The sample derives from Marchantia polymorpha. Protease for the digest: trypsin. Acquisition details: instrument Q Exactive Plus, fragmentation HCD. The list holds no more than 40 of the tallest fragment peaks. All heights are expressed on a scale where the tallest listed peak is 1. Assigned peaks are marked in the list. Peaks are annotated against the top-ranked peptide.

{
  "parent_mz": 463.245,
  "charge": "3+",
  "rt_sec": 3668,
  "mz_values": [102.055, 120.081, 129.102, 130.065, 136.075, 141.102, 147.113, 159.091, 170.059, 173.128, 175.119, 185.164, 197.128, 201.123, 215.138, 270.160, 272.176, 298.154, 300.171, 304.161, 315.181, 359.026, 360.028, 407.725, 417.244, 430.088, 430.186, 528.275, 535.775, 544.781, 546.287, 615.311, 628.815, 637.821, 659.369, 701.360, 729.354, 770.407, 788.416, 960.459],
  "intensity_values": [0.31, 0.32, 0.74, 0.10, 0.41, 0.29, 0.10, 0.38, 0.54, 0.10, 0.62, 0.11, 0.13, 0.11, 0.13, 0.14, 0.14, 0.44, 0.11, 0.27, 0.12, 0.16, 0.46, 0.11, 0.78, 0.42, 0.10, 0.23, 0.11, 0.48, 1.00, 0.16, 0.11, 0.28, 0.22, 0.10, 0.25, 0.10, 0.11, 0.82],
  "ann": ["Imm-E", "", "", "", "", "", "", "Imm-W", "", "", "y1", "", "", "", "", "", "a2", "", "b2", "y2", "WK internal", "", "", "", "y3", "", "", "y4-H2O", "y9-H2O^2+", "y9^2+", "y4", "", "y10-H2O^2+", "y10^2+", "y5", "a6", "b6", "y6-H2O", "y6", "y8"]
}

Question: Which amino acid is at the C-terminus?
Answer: R = arginine.

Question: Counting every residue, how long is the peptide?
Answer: It has 11 residues.

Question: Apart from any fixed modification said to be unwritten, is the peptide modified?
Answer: No.

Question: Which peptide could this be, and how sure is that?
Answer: IWKGDELELER
Reliability: near certain, 99%

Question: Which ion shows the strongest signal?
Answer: That peak, m/z 546.287, is y4: the last 4 residues (ELER), charge 1+.

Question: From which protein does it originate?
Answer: Uncharacterized protein (AXG93_3546s1160, A0A176WQF5), residues 44 to 54.